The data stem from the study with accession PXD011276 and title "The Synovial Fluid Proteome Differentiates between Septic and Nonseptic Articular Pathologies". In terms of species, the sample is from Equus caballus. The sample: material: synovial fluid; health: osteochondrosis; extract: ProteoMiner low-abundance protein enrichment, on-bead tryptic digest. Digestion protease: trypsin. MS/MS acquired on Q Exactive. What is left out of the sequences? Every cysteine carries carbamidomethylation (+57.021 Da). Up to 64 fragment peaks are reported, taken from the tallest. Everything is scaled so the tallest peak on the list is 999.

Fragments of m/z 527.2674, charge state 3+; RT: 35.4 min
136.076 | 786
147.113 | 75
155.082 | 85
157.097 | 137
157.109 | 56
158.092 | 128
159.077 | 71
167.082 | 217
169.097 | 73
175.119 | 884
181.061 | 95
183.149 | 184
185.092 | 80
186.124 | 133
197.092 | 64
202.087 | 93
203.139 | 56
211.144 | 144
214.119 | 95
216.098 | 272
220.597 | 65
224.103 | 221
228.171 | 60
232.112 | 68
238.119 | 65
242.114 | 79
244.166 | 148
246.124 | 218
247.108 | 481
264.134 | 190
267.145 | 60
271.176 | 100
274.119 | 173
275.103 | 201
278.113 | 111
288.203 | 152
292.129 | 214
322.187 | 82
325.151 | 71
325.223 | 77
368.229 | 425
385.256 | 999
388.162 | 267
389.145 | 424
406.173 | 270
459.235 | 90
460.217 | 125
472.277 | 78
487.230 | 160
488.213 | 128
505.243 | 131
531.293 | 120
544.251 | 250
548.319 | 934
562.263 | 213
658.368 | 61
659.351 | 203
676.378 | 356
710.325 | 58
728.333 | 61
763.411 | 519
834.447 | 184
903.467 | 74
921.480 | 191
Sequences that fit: {"QYNVGPSASQYPLR": 0.99}
Mods: none
Calculated monoisotopic mass: 1578.7791 Da
Mass error: +0.8 ppm
Backbone bonds with an ion: 12 of 13
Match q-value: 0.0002
From protein: Fibronectin (FN1, Q28377)
Taxon: Equus caballus
Measured neutral mass: 1578.780 Da
Order not shown by the fragments: Q1-Y2
Interpreted peaks: 136.076 = Y immonium | 155.082 = int GP | 157.097 = int VG | 157.109 = y1-H2O | 158.092 = y1-NH3 | 159.077 = int SA | 167.082 = int PS-H2O | 175.119 = y1 | 183.149 = int PL-CO | 185.092 = int PS | 186.124 = int NV-CO | 211.144 = int PL | 214.119 = int NV | 216.098 = int SQ | 224.103 = int GPS-H2O | 242.114 = int GPS | 264.134 = a2 | 271.176 = y2-NH3 | 274.119 = b2-H2O | 275.103 = b2-NH3 | 278.113 = int YN | 288.203 = y2 | 292.129 = b2 | 368.229 = y3-NH3 | 385.256 = y3 | 388.162 = b3-H2O | 389.145 = b3-NH3 | 406.173 = b3 | 487.230 = b4-H2O | 488.213 = b4-NH3 | 505.243 = b4 | 531.293 = y4-NH3 | 544.251 = b5-H2O | 548.319 = y4 | 562.263 = b5 | 659.351 = y5-NH3 | 676.378 = y5 | 728.333 = b7-H2O | 763.411 = y6 | 834.447 = y7 | 903.467 = y8-H2O | 921.480 = y8